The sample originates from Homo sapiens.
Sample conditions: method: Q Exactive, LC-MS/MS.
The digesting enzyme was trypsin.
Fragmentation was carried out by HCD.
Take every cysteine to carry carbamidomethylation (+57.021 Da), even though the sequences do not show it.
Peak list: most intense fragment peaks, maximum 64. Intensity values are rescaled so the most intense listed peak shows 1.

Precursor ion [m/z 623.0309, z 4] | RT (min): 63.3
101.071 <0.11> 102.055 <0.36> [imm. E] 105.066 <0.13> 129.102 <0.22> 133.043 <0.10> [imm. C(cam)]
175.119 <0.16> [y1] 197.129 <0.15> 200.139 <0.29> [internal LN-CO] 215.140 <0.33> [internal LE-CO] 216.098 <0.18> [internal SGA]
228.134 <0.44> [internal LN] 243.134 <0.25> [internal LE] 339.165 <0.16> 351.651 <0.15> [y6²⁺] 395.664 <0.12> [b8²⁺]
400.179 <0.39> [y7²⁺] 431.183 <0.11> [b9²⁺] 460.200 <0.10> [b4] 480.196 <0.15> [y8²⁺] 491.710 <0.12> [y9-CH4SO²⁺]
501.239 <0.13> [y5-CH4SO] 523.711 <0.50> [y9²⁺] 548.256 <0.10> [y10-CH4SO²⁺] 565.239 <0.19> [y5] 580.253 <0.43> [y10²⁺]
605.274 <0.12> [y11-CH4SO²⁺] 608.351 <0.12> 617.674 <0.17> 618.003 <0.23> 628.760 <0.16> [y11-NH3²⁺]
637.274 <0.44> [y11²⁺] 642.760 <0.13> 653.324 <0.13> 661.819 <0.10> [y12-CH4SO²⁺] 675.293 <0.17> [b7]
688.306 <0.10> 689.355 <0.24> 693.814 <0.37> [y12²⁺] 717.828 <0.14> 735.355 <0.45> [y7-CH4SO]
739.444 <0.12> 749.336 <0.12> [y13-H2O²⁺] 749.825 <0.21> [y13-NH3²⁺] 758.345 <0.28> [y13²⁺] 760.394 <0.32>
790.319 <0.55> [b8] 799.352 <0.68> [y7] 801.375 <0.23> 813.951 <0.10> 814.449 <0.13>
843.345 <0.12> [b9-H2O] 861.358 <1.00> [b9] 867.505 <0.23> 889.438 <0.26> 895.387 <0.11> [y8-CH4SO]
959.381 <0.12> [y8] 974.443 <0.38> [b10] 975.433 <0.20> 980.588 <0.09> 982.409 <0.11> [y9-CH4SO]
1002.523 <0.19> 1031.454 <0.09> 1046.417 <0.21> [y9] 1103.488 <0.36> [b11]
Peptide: KSEDSGADALELNLSCPHGM(ox)GER
Confidence in the match: almost certain
Also possible: none found
Modifications: oxidation on M20 | Elemental formula: C99H161N31O40S2 | Calculated monoisotopic mass: 2488.0959 Da | Precursor error: -0.5 ppm | Intensity explained: 73% | Species: Homo sapiens